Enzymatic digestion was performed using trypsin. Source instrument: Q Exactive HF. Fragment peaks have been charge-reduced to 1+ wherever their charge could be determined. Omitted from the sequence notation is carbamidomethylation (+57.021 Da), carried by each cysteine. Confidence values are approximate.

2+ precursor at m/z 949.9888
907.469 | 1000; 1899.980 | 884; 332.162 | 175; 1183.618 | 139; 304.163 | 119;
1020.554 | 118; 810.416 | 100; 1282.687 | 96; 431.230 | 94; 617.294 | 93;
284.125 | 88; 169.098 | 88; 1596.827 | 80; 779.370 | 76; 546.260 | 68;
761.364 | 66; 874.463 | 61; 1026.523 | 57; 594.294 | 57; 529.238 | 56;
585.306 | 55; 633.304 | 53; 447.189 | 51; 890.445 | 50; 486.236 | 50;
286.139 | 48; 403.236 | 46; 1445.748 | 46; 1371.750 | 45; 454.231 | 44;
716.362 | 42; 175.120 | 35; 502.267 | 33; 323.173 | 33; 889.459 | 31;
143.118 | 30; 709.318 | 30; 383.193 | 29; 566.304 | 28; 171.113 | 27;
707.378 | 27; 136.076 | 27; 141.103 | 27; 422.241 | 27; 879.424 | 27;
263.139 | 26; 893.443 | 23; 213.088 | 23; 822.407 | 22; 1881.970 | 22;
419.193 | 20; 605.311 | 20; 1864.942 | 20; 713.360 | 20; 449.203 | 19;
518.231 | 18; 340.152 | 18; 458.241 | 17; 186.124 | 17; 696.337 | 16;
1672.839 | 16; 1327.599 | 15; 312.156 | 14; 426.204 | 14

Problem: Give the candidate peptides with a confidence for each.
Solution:
- AVDPAYVYLPPQYFQK - 99%

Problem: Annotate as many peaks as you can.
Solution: 136.076 -> imm(Y) | 141.103 -> internal PA-CO | 143.118 -> a2 | 169.098 -> internal PA | 171.113 -> b2 | 213.088 -> internal DP | 263.139 -> internal YV | 284.125 -> internal DPA | 286.139 -> b3 | 312.156 -> internal VDP | 323.173 -> internal PPQ | 332.162 -> internal PAY | 383.193 -> b4 | 422.241 -> y3 | 426.204 -> internal YVY | 431.230 -> internal PAYV | 447.189 -> internal DPAY | 454.231 -> b5 | 486.236 -> internal PPQY | 502.267 -> y8-NH3 2+ | 585.306 -> y4 | 594.294 -> internal PAYVY | 617.294 -> b6 | 633.304 -> internal PPQYF | 696.337 -> y5-NH3 | 707.378 -> internal PAYVYL | 713.360 -> y5 | 716.362 -> b7 | 761.364 -> internal PPQYFQ | 810.416 -> y6 | 879.424 -> b8 | 890.445 -> y7-NH3 | 907.469 -> y7 | 1020.554 -> y8 | 1183.618 -> y9 | 1282.687 -> y10 | 1445.748 -> y11 | 1596.827 -> y13-NH3

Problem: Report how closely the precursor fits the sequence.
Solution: The error is +0.8 ppm, given a calculated m/z of 949.9880.

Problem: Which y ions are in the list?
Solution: y3, y4, y5, y6, y7, y8, y9, y10 and y11.

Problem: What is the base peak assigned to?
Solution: The ion observed at m/z 907.469 is y7. It represents the last 7 residues (PPQYFQK), charge 1+.